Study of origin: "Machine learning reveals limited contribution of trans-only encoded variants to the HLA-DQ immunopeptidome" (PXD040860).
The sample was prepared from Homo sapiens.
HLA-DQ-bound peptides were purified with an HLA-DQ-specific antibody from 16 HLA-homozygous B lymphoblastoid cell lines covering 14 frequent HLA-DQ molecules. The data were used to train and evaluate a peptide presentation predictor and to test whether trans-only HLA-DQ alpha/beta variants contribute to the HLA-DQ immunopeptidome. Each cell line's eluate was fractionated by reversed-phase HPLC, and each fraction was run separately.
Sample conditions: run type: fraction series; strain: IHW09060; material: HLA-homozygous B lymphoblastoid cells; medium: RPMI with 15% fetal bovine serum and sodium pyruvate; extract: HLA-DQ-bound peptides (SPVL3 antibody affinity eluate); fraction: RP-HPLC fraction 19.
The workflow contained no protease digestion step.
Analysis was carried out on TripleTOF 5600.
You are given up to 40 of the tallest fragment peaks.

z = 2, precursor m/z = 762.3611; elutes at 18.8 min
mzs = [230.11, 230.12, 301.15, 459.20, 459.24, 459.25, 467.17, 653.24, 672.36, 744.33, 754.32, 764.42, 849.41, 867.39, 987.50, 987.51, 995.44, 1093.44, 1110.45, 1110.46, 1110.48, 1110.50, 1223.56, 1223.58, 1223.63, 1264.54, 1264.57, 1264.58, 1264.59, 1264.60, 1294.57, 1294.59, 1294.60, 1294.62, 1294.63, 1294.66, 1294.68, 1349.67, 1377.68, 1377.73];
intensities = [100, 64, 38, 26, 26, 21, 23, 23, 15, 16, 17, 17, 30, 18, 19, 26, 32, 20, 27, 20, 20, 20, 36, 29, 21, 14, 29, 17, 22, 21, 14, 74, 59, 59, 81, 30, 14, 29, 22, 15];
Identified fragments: 230.11 = y2, 301.15 = y3, 653.24 = b6, 754.32 = b7, 867.39 = b8, 995.44 = b9, 1110.46 = b10, 1223.56 = b11, 1294.59 = b12, 849.41 = b8-H2O, 1093.44 = b10-NH3
Peptide call: DDGVEHTIQDIAPN - 99%
Modifications: none
Calculated mass: 1522.6900 Da
Precursor mass error: +11.6 ppm
Bonds covered: 7 of 13
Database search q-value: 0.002
Protein's organism: Homo sapiens
Stretches of unproven order: D1-H6, P13-N14